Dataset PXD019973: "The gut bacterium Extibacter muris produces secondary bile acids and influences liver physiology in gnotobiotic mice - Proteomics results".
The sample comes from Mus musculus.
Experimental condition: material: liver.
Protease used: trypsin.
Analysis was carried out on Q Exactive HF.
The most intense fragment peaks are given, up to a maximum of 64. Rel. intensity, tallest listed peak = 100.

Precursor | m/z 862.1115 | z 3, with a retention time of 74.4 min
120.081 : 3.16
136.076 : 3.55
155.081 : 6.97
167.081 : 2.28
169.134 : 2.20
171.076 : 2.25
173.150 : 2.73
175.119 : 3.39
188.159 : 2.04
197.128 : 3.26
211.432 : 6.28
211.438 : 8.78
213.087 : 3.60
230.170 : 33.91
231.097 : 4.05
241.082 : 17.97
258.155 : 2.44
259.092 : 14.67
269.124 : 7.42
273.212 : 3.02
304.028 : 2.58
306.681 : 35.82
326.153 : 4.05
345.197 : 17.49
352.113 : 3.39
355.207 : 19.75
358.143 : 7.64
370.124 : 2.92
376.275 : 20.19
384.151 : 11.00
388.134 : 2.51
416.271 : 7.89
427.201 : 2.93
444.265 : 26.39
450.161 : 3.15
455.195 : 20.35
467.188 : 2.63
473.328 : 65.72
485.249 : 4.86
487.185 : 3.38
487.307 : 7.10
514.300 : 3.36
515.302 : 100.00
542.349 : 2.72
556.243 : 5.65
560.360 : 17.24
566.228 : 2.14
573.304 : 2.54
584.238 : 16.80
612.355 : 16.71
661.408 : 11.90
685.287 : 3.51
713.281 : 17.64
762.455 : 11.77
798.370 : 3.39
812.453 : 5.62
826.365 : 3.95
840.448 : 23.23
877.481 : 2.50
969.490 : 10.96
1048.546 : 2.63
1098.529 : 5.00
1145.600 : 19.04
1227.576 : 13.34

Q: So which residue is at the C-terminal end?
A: Residue: lysine (K).

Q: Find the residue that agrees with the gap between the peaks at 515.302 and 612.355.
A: gap=97.053; residue=proline (P); residue mass=97.053

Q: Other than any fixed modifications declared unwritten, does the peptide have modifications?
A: Yes, record a TMT 6/10/11-plex tag on the N-terminus and a TMT 6/10/11-plex tag on K20.

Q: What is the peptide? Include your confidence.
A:
* (+229.16)-DVAPPMEEEIVPGNDTTSPK(+229.16) (confidence 0.99)

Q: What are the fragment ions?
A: 155.081 (internal PG) | 169.134 (internal VP-28) | 197.128 (internal VP) | 230.170 (tag ion) | 231.097 (internal EE-28) | 241.082 (internal EE-18) | 259.092 (internal EE) | 269.124 (internal PGN) | 326.153 (internal PPM) | 345.197 (b1) | 358.143 (internal PME) | 370.124 (internal EEE-18) | 376.275 (y1) | 384.151 (internal PGND) | 388.134 (internal EEE) | 416.271 (a2) | 444.265 (b2) | 455.195 (internal PPME) | 473.328 (y2) | 487.185 (internal PMEE) | 487.307 (a3) | 515.302 (b3) | 542.349 (y3-18) | 560.360 (y3) | 573.304 (y9^2+) | 584.238 (internal PPMEE) | 612.355 (b4) | 661.408 (y4) | 713.281 (internal PPMEEE) | 762.455 (y5) | 812.453 (a6) | 840.448 (b6) | 877.481 (y6) | 969.490 (b7) | 1048.546 (y8) | 1098.529 (b8) | 1145.600 (y9) | 1227.576 (b9)

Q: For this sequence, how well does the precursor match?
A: Compared with the calculated m/z (862.1121), the error amounts to -0.7 ppm.

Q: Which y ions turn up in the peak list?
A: y1, y2, y3, y4, y5, y6, y8 and y9.

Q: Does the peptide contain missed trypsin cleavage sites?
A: Zero missed sites.

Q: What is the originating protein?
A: Microtubule-associated protein 4 (Map4, P27546), residues 328 to 347.